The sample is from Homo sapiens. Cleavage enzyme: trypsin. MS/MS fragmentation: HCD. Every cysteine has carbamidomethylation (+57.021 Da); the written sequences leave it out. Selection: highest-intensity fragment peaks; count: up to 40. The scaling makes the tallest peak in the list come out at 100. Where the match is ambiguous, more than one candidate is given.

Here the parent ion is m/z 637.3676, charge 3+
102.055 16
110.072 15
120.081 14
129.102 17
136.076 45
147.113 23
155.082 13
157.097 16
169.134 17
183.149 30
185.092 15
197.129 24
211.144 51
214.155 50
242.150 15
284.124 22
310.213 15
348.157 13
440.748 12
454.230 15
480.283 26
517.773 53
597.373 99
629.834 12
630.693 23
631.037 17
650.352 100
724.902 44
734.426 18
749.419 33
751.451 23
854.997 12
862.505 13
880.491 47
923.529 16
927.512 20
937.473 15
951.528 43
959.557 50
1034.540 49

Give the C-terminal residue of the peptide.
Lysine [K].

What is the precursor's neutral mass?
1909.081 Da, where the mass equals 3 times (m/z − 1.00728).

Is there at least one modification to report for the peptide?
No, nothing to report.

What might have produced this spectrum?
RLVLDPGEAPLVPVYSGK
Match probability: 0.99

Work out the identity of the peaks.
147.113: y1
454.230: y4
650.352: y6
749.419: y7
862.505: y8
959.557: y9
480.283: y9^2+
597.373: b5
751.451: b7
880.491: b8
440.748: b8^2+
951.528: b9
129.102: y1-H2O
734.426: b7-NH3
923.529: a9
155.082: int. PG
169.134: int. VP-CO
183.149: int. PL-CO
197.129: int. VP
211.144: int. PL
284.124: int. PGE
310.213: int. PLV
102.055: imm. E
136.076: imm. Y

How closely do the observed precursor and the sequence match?
m/z calculated: 637.3630. Resulting error: +7.2 ppm.

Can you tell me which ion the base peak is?
The peak at m/z 650.352 is the ion y6, which here means the last 6 residues (PVYSGK), charge 1+.

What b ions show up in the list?
b5, b7, b8 and b9.

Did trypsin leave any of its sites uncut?
1; cleavage was missed after R1.